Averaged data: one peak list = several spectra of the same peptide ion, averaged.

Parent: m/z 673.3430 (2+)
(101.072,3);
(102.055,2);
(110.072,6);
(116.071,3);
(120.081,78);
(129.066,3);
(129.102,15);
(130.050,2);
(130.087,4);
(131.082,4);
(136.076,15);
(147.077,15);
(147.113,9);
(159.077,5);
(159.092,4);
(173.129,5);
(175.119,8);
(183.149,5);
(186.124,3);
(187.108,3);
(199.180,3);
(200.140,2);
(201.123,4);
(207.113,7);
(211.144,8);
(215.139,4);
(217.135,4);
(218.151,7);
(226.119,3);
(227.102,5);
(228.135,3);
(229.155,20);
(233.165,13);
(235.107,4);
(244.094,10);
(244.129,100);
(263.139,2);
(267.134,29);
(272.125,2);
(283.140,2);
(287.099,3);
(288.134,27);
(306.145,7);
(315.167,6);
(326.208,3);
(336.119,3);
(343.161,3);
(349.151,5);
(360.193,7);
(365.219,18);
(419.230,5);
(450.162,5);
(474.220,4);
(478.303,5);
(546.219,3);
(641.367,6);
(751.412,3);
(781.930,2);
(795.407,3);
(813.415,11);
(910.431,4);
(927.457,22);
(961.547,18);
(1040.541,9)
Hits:
* ASFLNGDYIFAK (prob. 99%)
Molecular formula: C64H92N14O18
Marked peaks:
y(1)	147.113
y(2)	218.151
y(3)	365.219
y(4)	478.303
y(5)	641.367
y(7)	813.415
y(8)	927.457
y(9)	1040.541
b(2)	159.077
b(3)	306.145
b(4)	419.230
y(1)-H2O	129.102
y(1)-NH3	130.087
y(2)-H2O	200.140
y(2)-NH3	201.123
y(7)-H2O	795.407
y(8)-NH3	910.431
b(3)-H2O	288.134
a(2)	131.082
internal NGD	287.099
internal GDY	336.119
internal NGDY	450.162
immonium F	120.081
immonium Y	136.076

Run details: The sample material stems from Escherichia coli. For these spectra the fragmentation method was HCD.